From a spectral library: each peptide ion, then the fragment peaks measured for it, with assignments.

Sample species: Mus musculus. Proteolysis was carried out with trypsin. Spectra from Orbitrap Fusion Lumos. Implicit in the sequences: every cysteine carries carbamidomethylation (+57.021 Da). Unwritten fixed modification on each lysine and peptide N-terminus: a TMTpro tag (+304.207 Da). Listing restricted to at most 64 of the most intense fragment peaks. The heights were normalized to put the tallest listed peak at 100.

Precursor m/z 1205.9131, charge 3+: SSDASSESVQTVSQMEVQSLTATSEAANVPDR
1903.604 (17); 1560.763 (29)
1365.641 (38) b11-H2O; 1344.679 (23) y13
1343.437 (18); 1282.612 (20) b10
1231.589 (57) y12; 1221.599 (25)
1154.547 (49) b9; 1130.538 (52) y11
1062.743 (20); 1059.502 (48) y10
1055.477 (74) b8; 1037.467 (33) b8-H2O
968.445 (27) b7; 948.974 (19)
926.405 (18); 915.303 (100)
839.406 (22) b6; 825.759 (21)
817.471 (18); 805.553 (18)
752.372 (43) b5; 746.432 (20)
742.383 (28) y7; 683.322 (23)
665.341 (34) b4; 646.327 (19)
635.438 (20); 609.295 (18)
594.302 (32) b3; 575.996 (15)
568.771 (25); 564.402 (20)
543.234 (16); 519.237 (30)
486.558 (17); 486.267 (18) y4
456.937 (16); 451.319 (85)
420.240 (37); 418.296 (19)
388.288 (14); 387.198 (83) y3
369.216 (18); 360.020 (18)
330.085 (16); 323.224 (24)
284.631 (15); 252.990 (16)
232.176 (17); 230.169 (26)
227.795 (14); 212.102 (19)
204.086 (25); 201.123 (17) int TV
181.587 (65); 180.541 (13)
175.118 (58) y1; 171.175 (14)
168.065 (13); 165.453 (14)
154.507 (13); 138.055 (46)
P(correct): 99%

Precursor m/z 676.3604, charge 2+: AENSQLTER
1225.591 (2); 1222.581 (4)
1195.589 (100); 1178.567 (22)
1174.554 (3); 1161.550 (3)
1152.569 (2); 1150.562 (3)
1134.547 (2); 1122.548 (5)
1120.544 (1); 1104.526 (2)
1047.503 (2); 976.469 (2) y8
947.510 (1) b6; 847.425 (9) y7
834.426 (6) b5; 830.399 (3) y7-NH3
816.416 (1) b5-H2O; 806.431 (2) a5
733.383 (3) y6; 731.381 (1)
723.394 (1); 706.368 (4) b4
688.357 (1) b4-H2O; 678.372 (1) a4
654.835 (1); 646.351 (2) y5
621.388 (1); 619.336 (5) b3
518.293 (2) y4; 505.293 (5) b2
501.266 (1) y4-NH3; 459.183 (1) int ENSQ
451.319 (1); 441.172 (1)
419.257 (1); 405.209 (3) y3
388.182 (2) y3-NH3; 376.251 (6) b1
353.688 (2); 353.195 (1)
348.256 (2) a1; 344.682 (2)
330.140 (3) int NSQ; 326.168 (2)
313.114 (2); 312.130 (1) int NSQ-H2O
305.214 (3) tag ion; 304.161 (2) y2
287.134 (2) y2-NH3; 269.124 (2)
232.177 (1); 231.097 (2)
230.170 (5); 226.118 (1)
216.097 (2); 203.102 (1)
197.128 (1); 175.119 (18) y1
158.092 (3) y1-NH3; 116.070 (2)
115.086 (1); 112.087 (1) imm. R-NH3
P(correct): 99%

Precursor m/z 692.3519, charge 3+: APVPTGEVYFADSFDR
2493.352 (12); 2465.360 (6)
2268.244 (18); 2250.233 (24)
2239.242 (5); 2084.159 (25)
2056.165 (21); 1992.149 (10)
1940.159 (8); 1923.128 (12)
1896.135 (7); 1786.066 (27)
1758.072 (7); 1672.984 (51)
1615.963 (12); 1544.924 (11)
1487.905 (16); 1406.616 (5) y12
1374.821 (36); 1305.568 (7) y11
1275.754 (49); 1247.758 (6)
1162.847 (9); 1119.509 (10) y9
1020.439 (34) y8; 956.534 (18) b7
916.454 (6); 857.377 (27) y7
827.492 (5) b6; 765.411 (6)
736.487 (14); 710.309 (19) y6
665.451 (18); 639.272 (10) y5
596.260 (5); 572.372 (100) b3
571.369 (6); 564.403 (21)
544.377 (22) a3; 524.245 (30) y4
473.304 (8) b2; 451.319 (86)
442.273 (10); 418.298 (7)
385.172 (21) int PTGE; 376.251 (51) b1
357.176 (7); 348.256 (6) a1
323.224 (20); 305.214 (21) tag ion
283.143 (5); 256.129 (5) int PTG
238.118 (10) int PTG-H2O; 230.170 (19)
226.118 (12); 199.107 (6)
187.144 (5); 181.097 (6)
175.119 (23) y1; 171.112 (5)
136.075 (20) imm. Y; 120.080 (20) imm. F
115.086 (5); 110.071 (23)
P(correct): 99%

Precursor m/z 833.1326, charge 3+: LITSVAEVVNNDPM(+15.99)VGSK
1117.675 (23) b8; 1018.607 (94) b7
990.615 (7) a7; 989.558 (5) y7-CH4SO
938.527 (47) y6; 889.565 (67) b6
874.529 (53) y6-CH4SO; 818.529 (74) b5
800.518 (62) b5-H2O; 790.535 (12) a5
777.477 (16) y5-CH4SO; 734.433 (5)
719.461 (73) b4; 718.410 (5)
704.426 (6); 701.450 (81) b4-H2O
694.440 (53) y4; 691.466 (4) a4
683.439 (22); 683.383 (4)
632.429 (33) b3; 614.418 (9) b3-H2O
595.372 (100) y3; 588.313 (4)
577.361 (4) y3-H2O; 565.360 (7)
548.371 (12); 538.351 (30) y2
531.381 (41) b2; 503.386 (7) a2
451.319 (59) y1; 437.768 (8)
436.253 (4); 433.272 (4)
418.297 (62) b1; 404.282 (7)
390.303 (14) a1; 388.287 (14)
360.234 (4); 344.163 (6) int PM(+15.99)V
344.119 (6) int NND; 327.092 (4)
323.224 (12); 316.167 (4)
305.213 (33) tag ion; 300.154 (5) int VAE
272.171 (20); 261.086 (5)
245.094 (39) int PM(+15.99); 232.176 (6)
230.169 (27); 229.092 (5) int NN
227.102 (5); 214.118 (5) int VN
213.086 (4) int DP; 201.122 (5)
201.086 (17) int AE; 183.112 (6)
181.096 (11); 175.118 (11)
153.101 (8); 136.075 (17)
120.080 (20); 110.071 (13)
P(correct): 99%